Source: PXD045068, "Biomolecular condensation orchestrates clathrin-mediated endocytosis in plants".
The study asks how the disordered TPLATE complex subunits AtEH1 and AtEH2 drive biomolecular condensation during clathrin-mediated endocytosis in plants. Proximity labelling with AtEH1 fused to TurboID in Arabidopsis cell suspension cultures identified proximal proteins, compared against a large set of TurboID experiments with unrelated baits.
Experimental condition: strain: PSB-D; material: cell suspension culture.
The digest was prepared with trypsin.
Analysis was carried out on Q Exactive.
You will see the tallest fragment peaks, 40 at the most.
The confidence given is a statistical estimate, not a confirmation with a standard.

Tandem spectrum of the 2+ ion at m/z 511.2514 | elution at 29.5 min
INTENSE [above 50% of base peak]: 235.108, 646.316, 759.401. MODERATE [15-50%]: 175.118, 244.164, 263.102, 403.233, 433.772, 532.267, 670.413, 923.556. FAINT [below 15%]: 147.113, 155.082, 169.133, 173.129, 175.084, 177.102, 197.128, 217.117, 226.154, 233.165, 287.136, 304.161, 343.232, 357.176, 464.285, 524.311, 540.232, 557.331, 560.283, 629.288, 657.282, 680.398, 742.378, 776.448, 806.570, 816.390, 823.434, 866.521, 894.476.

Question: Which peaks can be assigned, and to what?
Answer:
175.12 → y1 +R
304.16 → y2 +E
403.23 → y3 +V
532.27 → y4 +E
646.32 → y5 +N
759.40 → y6 +I
263.10 → b2 +DF
287.14 → y2-NH3
629.29 → y5-NH3
742.38 → y6-NH3
235.11 → a2
357.18 → internal-INE

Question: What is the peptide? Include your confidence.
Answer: DFINEVER, 99%

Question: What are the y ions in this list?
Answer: y1, y2, y3, y4, y5 and y6.